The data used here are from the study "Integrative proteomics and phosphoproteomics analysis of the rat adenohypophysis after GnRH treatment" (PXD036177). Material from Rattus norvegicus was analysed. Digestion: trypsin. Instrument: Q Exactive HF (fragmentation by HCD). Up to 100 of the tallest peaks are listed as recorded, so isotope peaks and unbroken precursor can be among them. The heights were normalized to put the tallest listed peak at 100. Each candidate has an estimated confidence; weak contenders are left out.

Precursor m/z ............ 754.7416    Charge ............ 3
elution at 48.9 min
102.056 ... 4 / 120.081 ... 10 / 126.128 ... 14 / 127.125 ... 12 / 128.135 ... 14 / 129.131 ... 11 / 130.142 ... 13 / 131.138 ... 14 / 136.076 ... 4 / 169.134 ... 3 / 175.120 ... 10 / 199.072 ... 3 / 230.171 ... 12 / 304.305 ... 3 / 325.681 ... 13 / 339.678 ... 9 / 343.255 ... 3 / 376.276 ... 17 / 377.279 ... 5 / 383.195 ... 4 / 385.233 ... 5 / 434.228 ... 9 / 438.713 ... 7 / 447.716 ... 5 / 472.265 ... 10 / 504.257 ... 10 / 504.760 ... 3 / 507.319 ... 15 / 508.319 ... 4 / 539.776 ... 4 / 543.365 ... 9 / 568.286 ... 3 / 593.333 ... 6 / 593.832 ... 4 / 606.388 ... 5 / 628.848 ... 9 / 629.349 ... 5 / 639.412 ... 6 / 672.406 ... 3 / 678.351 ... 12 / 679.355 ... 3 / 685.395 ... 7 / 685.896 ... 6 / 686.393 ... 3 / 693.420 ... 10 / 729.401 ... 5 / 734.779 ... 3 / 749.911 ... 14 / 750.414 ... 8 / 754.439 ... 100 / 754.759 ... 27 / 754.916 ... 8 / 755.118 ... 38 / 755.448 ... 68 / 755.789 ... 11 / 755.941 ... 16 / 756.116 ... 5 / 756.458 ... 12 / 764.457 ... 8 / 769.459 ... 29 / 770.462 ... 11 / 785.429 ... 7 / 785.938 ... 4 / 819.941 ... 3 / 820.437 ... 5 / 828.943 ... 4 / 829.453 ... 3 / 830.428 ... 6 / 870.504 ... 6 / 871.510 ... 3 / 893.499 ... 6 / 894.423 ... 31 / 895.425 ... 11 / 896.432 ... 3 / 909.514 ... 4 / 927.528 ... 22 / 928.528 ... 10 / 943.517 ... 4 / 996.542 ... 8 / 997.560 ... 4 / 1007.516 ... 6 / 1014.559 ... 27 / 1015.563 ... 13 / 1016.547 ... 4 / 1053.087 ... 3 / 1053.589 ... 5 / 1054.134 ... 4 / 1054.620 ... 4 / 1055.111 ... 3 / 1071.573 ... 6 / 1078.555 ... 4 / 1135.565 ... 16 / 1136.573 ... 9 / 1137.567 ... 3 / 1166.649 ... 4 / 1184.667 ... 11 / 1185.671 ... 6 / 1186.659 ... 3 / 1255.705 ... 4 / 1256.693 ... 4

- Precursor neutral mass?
  2261.203 Da, calculated as (m/z − 1.00728) × 3.

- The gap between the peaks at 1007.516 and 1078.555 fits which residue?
  Delta = 71.039; match: alanine (A) (residue mass 71.037).

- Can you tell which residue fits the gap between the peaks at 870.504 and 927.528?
  Delta = 57.024; match: glycine (G) (residue mass 57.021).

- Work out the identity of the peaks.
  b6: 894.423
y7: 769.459
y10: 1014.559
y9: 927.528
b9: 1135.565
reporter ion: 131.138
reporter ion: 126.128
reporter ion: 128.135
reporter ion: 130.142
y10 isotope: 1015.563
intact tag: 230.171
b4: 678.351
reporter ion: 127.125
b6 isotope: 895.425
y12: 1184.667
reporter ion: 129.131
y7 isotope: 770.462
y9 isotope: 928.528
y1: 175.120
imm F: 120.081
y5: 543.365
b9 isotope: 1136.573
b2: 434.228
y10-H2O: 996.542
y12 isotope: 1185.671
b7: 1007.516
y8: 870.504
b9-CH4SO: 1071.573
b6-CH4SO: 830.428
y7++: 385.233
imm E: 102.056
y13: 1255.705
y12-H2O: 1166.649
b7-CH4SO: 943.517
b8: 1078.555
y9-H2O: 909.514
b4 isotope: 679.355
y6: 672.406
b6 2nd isotope: 896.432
b9 2nd isotope: 1137.567
y8 isotope: 871.510

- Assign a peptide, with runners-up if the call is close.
  (+229.16)-GM(+15.99)PFSELAGLSGTPEGLVVR (confidence 99%)
Apparently also in the isolation window: (+229.16)-TIRPMDIEAIEASVMK(+229.16) (3+, m/z 754.76): y1 376.276, y2 507.319, y3 606.388, y4 693.420, y5 764.457, y6 893.499, b9 1256.693